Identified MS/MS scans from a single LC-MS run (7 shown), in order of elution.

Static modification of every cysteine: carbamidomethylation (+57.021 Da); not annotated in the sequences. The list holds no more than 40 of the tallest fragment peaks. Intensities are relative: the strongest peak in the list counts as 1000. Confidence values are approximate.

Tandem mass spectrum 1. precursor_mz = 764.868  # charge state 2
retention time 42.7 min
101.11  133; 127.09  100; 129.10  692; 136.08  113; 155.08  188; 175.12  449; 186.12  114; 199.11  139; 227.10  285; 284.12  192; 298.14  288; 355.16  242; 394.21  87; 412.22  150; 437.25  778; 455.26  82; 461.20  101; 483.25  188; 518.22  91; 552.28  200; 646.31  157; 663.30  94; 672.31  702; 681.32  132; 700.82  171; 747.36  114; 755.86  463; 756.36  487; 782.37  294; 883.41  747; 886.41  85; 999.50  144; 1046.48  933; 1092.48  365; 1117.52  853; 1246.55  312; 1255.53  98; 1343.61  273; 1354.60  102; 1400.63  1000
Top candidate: KGPEAYTTEDYVR (secure)
Ion assignments: 101.11 = a1 | 127.09 = int(GP-CO) | 136.08 = imm(Y) | 155.08 = int(GP) | 175.12 = y1 | 186.12 = b2 | 199.11 = int(PE-CO) | 227.10 = int(PE) | 284.12 = int(GPE) | 298.14 = int(PEA) | 355.16 = int(GPEA) | 394.21 = b4-H2O | 412.22 = b4 | 437.25 = y3 | 455.26 = a5 | 461.20 = int(PEAY) | 483.25 = b5 | 552.28 = y4 | 646.31 = b6 | 663.30 = y5-H2O | 672.31 = y11^2+ | 681.32 = y5 | 700.82 = y12^2+ | 747.36 = b7 | 755.86 = precursor-H2O^2+ | 756.36 = precursor-NH3^2+ | 782.37 = y6 | 883.41 = y7 | 1046.48 = y8 | 1092.48 = b10 | 1117.52 = y9 | 1246.55 = y10 | 1343.61 = y11 | 1354.60 = b12 | 1400.63 = y12

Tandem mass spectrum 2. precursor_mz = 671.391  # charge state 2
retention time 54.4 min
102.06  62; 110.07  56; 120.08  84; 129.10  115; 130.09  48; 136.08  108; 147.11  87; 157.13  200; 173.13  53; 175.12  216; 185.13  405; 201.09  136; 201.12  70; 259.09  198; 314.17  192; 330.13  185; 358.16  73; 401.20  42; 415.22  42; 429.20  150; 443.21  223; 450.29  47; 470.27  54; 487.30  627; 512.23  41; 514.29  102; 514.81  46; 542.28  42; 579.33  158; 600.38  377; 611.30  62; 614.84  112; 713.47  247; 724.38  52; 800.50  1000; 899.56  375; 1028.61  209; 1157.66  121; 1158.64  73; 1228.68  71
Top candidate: IAEEVSIIPSKR (secure)
Ion assignments: 102.06 = imm(E) | 157.13 = a2 | 173.13 = int(SI-CO) | 175.12 = y1 | 185.13 = b2 | 201.09 = int(AE) | 201.12 = int(SI) | 259.09 = int(EE) | 314.17 = b3 | 330.13 = int(AEE) | 358.16 = int(EEV) | 415.22 = a4 | 429.20 = int(AEEV) | 443.21 = b4 | 450.29 = y8^2+ | 470.27 = y4-NH3 | 487.30 = y4 | 514.29 = a5 | 514.81 = y9^2+ | 542.28 = b5 | 579.33 = y10^2+ | 600.38 = y5 | 611.30 = b6-H2O | 614.84 = y11^2+ | 713.47 = y6 | 724.38 = b7-H2O | 800.50 = y7 | 899.56 = y8 | 1028.61 = y9 | 1157.66 = y10 | 1228.68 = y11

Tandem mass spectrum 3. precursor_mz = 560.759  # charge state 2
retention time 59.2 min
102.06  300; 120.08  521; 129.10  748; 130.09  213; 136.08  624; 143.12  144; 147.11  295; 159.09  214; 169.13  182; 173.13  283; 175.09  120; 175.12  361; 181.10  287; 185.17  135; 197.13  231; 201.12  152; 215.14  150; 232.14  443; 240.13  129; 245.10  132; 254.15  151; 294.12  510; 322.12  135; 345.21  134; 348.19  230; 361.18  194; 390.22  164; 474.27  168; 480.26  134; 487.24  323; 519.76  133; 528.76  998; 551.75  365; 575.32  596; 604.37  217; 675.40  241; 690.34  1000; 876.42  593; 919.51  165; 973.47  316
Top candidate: M(ox)PWDTLEGR (secure)
Ion assignments: 102.06 = imm(E) | 159.09 = imm(W) | 175.12 = y1 | 181.10 = b2-CH4SO | 232.14 = y2 | 245.10 = b2 | 361.18 = y3 | 474.27 = y4 | 487.24 = y8^2+ | 528.76 = precursor-CH4SO^2+ | 551.75 = precursor-H2O^2+ | 575.32 = y5 | 690.34 = y6 | 876.42 = y7 | 973.47 = y8

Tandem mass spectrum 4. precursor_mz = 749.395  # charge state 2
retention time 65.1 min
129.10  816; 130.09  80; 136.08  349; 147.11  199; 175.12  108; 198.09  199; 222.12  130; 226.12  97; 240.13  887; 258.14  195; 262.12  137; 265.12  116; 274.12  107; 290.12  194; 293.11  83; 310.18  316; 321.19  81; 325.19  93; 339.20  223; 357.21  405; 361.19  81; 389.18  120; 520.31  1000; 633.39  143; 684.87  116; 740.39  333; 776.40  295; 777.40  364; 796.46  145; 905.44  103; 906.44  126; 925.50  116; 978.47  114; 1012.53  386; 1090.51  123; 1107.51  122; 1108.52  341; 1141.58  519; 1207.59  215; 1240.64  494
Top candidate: EKVESEYLPLYK (secure)
Ion assignments: 129.10 = y1-H2O | 130.09 = y1-NH3 | 136.08 = imm(Y) | 147.11 = y1 | 240.13 = b2-H2O | 258.14 = b2 | 265.12 = int(EY-CO) | 293.11 = int(EY) | 310.18 = y2 | 339.20 = b3-H2O | 357.21 = b3 | 520.31 = y4 | 633.39 = y5 | 684.87 = y11^2+ | 740.39 = precursor-H2O^2+ | 796.46 = y6 | 925.50 = y7 | 978.47 = b8 | 1012.53 = y8 | 1141.58 = y9 | 1240.64 = y10

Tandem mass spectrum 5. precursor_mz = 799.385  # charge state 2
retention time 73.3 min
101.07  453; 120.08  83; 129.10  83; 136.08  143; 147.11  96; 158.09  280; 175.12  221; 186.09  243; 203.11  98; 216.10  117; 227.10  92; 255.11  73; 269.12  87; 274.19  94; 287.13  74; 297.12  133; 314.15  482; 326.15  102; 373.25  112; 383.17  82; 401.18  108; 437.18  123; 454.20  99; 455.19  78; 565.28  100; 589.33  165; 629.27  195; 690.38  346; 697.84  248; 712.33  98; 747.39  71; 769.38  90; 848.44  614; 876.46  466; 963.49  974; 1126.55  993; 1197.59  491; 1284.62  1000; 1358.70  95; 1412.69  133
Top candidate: NAQSAYSWTSEVVR (secure)
Ion assignments: 101.07 = imm(Q) | 136.08 = imm(Y) | 158.09 = a2 | 175.12 = y1 | 186.09 = b2 | 216.10 = int(QS) | 269.12 = int(AQS-H2O) | 274.19 = y2 | 287.13 = int(AQS) | 297.12 = b3-NH3 | 314.15 = b3 | 373.25 = y3 | 383.17 = b4-H2O | 401.18 = b4 | 454.20 = b5-H2O | 455.19 = b5-NH3 | 589.33 = y5 | 690.38 = y6 | 697.84 = y12-H2O^2+ | 876.46 = y7 | 963.49 = y8 | 1126.55 = y9 | 1197.59 = y10 | 1284.62 = y11 | 1412.69 = y12

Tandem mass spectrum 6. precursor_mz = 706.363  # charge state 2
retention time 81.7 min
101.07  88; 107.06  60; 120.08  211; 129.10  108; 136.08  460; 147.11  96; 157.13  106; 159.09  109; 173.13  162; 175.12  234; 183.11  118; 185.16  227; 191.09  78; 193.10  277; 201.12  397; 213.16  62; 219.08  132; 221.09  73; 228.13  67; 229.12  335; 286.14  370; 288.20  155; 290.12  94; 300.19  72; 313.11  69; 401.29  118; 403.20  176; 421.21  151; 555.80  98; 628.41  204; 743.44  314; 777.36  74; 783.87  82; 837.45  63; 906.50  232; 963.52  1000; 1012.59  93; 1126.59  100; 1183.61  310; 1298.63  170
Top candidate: LDGYGYDNLILR (secure)
Ion assignments: 136.08 = imm(Y) | 175.12 = y1 | 193.10 = int(GY-CO) | 201.12 = a2 | 221.09 = int(GY) | 228.13 = int(NL) | 229.12 = b2 | 286.14 = b3 | 288.20 = y2 | 401.29 = y3 | 628.41 = y5 | 743.44 = y6 | 906.50 = y7 | 963.52 = y8 | 1126.59 = y9 | 1183.61 = y10 | 1298.63 = y11

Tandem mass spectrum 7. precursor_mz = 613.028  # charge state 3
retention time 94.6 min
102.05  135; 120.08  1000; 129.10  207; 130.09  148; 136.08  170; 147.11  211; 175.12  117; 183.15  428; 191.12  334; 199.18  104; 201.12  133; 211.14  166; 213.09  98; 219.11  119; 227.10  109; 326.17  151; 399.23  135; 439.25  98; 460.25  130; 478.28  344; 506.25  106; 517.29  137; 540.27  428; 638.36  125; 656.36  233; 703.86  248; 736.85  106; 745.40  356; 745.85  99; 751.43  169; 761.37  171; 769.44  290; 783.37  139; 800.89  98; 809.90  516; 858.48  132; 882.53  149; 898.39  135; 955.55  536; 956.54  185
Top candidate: EKGVELILPIDILAADK (probable)
Ion assignments: 102.05 = a1 | 129.10 = y1-H2O | 130.09 = y1-NH3 | 147.11 = y1 | 326.17 = int(PID) | 399.23 = int(GVEL) | 439.25 = int(LPID) | 478.28 = y9^2+ | 517.29 = y5 | 638.36 = b6-H2O | 656.36 = b6 | 745.40 = y7 | 751.43 = b7-H2O | 769.44 = b7 | 858.48 = y8 | 882.53 = b8 | 955.55 = y9

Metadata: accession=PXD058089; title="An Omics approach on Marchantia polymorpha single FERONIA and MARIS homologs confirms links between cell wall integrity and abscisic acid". Sample organism: Marchantia polymorpha. Sample conditions: run type: fraction series; material: thallus with rhizoids; pooled conditions: Tak-1, Tak-2, Mpfer-1, Mpmri-1; extract: strong cation exchange fractionation; fraction: SCX fraction 7. Proteolytic enzyme: trypsin. MS instrument: Q Exactive Plus | fragmentation: HCD.